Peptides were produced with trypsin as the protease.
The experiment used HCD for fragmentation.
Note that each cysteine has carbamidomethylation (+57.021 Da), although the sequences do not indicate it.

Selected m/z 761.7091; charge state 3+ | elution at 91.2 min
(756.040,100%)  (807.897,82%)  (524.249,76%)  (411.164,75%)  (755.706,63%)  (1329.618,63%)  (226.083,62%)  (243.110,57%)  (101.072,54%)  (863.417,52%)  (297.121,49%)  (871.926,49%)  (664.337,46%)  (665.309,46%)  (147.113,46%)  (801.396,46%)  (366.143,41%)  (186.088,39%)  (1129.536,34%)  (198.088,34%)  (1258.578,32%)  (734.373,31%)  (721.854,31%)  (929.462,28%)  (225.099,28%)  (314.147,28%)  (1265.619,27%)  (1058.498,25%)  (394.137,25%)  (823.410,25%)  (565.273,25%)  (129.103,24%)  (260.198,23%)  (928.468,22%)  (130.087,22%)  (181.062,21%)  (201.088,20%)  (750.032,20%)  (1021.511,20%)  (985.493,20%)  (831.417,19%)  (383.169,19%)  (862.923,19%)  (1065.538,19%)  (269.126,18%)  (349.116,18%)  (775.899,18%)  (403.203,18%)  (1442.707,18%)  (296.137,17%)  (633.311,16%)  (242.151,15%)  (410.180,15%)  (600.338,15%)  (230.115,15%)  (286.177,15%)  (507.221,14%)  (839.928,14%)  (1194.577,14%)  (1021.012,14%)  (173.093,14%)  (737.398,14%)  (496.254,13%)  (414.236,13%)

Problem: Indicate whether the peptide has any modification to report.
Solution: Yes, the following: oxidation on M18.

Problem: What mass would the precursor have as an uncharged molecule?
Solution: The expression (m/z − 1.00728) × 3 evaluates to 2282.105 Da.

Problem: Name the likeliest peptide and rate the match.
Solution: QNANLQTAIAEAEQHGEM[+15.9949]ALK - 99%

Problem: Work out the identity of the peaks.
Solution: a1 (101.072), y1-H2O (129.103), y1-NH3 (130.087), y1 (147.113), int(TA) (173.093), int(NA) (186.088), int(AE) (201.088), b2-H2O (225.099), b2-NH3 (226.083), int(QT) (230.115), int(LQ) (242.151), b2 (243.110), y2 (260.198), int(TAI) (286.177), b3-H2O (296.137), b3-NH3 (297.121), b3 (314.147), b4-H2O (410.180), b4-NH3 (411.164), int(LQTA) (414.236), b5-NH3 (524.249), y10^2 (565.273), y6-CH4SO (600.338), y12-CH4SO^2 (633.311), y6 (664.337), y12^2 (665.309), y13^2 (721.854), y7-CH4SO (737.398), precursor-H2O^3 (755.706), precursor-NH3^3 (756.040), y15-CH4SO^2 (775.899), y7 (801.396), y15^2 (807.897), b8-H2O (823.410), y16-CH4SO^2 (839.928), y16-H2O^2 (862.923), y16-NH3^2 (863.417), y16^2 (871.926), y17^2 (928.468), y8 (929.462), y18^2 (985.493), y19^2 (1021.012), y19^2 M+1 (1021.511), y9 (1058.498), y10-CH4SO (1065.538), y10 (1129.536), y11-CH4SO (1194.577), y11 (1258.578), y12-CH4SO (1265.619), y12 (1329.618), y13 (1442.707)

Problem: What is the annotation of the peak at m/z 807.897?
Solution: The ion at m/z 807.897 is y15^2, corresponding to the last 15 residues (TAIAEAEQHGEMALK), charge 2+.